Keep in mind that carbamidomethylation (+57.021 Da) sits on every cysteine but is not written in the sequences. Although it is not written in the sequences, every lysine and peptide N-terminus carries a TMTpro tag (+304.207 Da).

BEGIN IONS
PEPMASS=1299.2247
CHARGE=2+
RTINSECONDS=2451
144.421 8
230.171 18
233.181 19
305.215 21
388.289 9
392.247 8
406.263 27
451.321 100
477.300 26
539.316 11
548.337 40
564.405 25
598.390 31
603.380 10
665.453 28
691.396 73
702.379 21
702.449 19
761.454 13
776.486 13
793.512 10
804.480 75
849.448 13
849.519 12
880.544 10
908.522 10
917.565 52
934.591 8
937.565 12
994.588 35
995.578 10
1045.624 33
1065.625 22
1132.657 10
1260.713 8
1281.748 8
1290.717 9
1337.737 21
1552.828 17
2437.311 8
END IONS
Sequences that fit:
  TAAE[+14.0157]LLQSQGSQAGGSQTLK	strong, 90%
Share of listed intensity explained: 74%
Cleavages seen: 17 of 19
Source protein: Septin-6 (SEPTIN6, Q14141)
Residues: 401-420
Organism: Homo sapiens
Measured neutral mass: 2596.435 Da
Matched peaks: 451.321 (y1); 564.405 (y2); 665.453 (y3); 793.512 (y4); 880.544 (y5); 937.565 (y6); 994.588 (y7); 1065.625 (y8); 1337.737 (y11); 1552.828 (y13); 406.263 (b1); 477.300 (b2); 548.337 (b3); 691.396 (b4); 804.480 (b5); 917.565 (b6); 1045.624 (b7); 1132.657 (b8); 1260.713 (b9); 776.486 (y4-NH3); 1290.717 (prec-NH3²⁺); 305.215 (whole tag)

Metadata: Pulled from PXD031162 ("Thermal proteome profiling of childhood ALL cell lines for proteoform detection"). In terms of species, the sample is from Homo sapiens. The proteins underwent trypsin digestion. Spectra were recorded on Q Exactive HF using HCD fragmentation.